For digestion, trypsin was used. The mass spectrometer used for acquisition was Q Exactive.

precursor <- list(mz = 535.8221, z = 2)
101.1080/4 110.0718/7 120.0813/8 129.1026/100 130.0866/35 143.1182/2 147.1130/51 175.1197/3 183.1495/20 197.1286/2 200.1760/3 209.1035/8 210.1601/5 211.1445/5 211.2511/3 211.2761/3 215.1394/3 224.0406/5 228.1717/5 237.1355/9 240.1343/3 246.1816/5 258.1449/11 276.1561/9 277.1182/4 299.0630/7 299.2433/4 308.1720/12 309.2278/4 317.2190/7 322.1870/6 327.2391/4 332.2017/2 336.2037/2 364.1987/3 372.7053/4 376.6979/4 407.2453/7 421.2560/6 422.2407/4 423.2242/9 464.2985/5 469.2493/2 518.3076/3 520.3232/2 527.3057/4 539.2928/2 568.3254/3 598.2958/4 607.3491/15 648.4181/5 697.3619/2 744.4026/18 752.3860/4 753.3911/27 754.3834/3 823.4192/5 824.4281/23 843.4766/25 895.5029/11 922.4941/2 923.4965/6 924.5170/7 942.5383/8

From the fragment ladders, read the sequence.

The neutral mass is 1069.630 Da for the 2+ precursor at m/z 535.8221.

In the y series, reading runs from the C-terminus and begins at water plus a proton (19.018):
y1 147.1130: +128.0952 = K
y2 276.1561: +129.0431 = E
y3 423.2242: +147.0681 = F
y5 607.3491: +184.1249 = a mass that would fit A + L/I
y6 744.4026: +137.0535 = H
y7 843.4766: +99.0740 = V
y8 942.5383: +99.0617 = V
End of the y ladder to MH+: 128.10 = K

b ions in order from the N-terminus, measured from a proton (1.007):
b2 228.1717: +227.1644 = a mass that would fit K + V
b3 327.2391: +99.0674 = V
b4 464.2985: +137.0594 = H
b6 648.4181: +184.1196 = a mass that would fit A + L/I
Delta mass, final b ion to full peptide (MH+ minus water): 404.21 = an unassigned stretch

Putting the steps together: KVVH[184.1196 Da]FEK. This is not a full sequence.

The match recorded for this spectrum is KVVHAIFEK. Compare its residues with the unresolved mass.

AI weighs 184.121, for the gap of 184.1196.
Peptide mass: 1069.628 Da (calculated).

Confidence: 99%
Ion assignments:
y_1 147.1130
y_2 276.1561
y_3 423.2242
y_5 607.3491
y_6 744.4026
y_6(2+) 372.7053
y_7 843.4766
y_7(2+) 422.2407
y_8 942.5383
b_2 228.1717
b_3 327.2391
b_4 464.2985
b_6 648.4181
y_1-H2O 129.1026
y_1-NH3 130.0866
y_2-H2O 258.1449
y_6-NH3(2+) 364.1987
b_2-H2O 210.1601
b_2-NH3 211.1445
b_3-H2O 309.2278
b_5-NH3 518.3076
a_1 101.1080
a_2 200.1760
a_3 299.2433
precursor-NH3(2+) 527.3057
int HA 209.1035
int VH 237.1355
int FE 277.1182
int VHA 308.1720
int HAI 322.1870
int VVH 336.2037
int VHAI 421.2560
H immonium 110.0718
F immonium 120.0813